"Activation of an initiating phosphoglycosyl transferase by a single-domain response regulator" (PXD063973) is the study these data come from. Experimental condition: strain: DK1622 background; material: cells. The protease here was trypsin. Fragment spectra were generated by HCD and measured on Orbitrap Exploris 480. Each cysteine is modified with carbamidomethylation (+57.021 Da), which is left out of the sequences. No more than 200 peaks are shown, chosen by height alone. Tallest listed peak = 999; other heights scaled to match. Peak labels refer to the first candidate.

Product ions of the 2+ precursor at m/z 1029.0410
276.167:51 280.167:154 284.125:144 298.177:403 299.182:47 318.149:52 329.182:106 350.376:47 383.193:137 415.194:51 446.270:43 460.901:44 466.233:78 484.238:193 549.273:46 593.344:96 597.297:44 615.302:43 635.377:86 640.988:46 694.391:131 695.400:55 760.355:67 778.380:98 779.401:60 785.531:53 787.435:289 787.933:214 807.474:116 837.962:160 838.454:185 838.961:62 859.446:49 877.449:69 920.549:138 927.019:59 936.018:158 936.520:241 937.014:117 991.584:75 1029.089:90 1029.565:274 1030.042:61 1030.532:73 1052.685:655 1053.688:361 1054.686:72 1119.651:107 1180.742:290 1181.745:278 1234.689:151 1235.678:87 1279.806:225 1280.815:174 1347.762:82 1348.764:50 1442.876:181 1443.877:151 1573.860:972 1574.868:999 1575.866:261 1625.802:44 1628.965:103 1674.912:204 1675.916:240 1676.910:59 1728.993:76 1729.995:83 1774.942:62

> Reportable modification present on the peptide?
No, none to report.

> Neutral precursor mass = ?
The m/z less the proton mass (1.00728), all multiplied by 2, is 2056.067 Da.

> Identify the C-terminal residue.
Arginine, i.e. R.

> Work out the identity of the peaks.
y_2 276.167
y_4 446.270
y_5 593.344
y_6 694.391
y_7 807.474
y_8 920.549
y_9 991.584
y_10 1119.651
y_11 1234.689
y_12 1347.762
y_14 1573.860
y_14++ 787.435
y_15 1674.912
y_15++ 837.962
y_17++ 936.018
b_3 284.125
b_4 383.193
b_5 484.238
y_17-H2O++ 927.019
b_5-H2O 466.233
internal-PVT-H2O 280.167
internal-PVT 298.177
internal-PVT isotope 299.182
y_6 isotope 695.400
y_14++ isotope 787.933
y_17++ isotope 936.520
y_17++ 2nd isotope 937.014
y_12 isotope 1348.764
y_14 isotope 1574.868
y_14 2nd isotope 1575.866
y_15 isotope 1675.916
y_15 2nd isotope 1676.910

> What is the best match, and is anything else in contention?
DAPVTPELDQALLTFGLTR, probable

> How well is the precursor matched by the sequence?
The calculated m/z is 1029.0493, so the error is -8.1 ppm.

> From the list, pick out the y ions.
y2, y4, y5, y6, y7, y8, y9, y10, y11, y12, y14, y15 and y17.

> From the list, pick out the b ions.
b3, b4 and b5.

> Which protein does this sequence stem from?
Dipeptidyl-peptidase (MXAN_0870, Q1DDZ2), residues 422 to 440.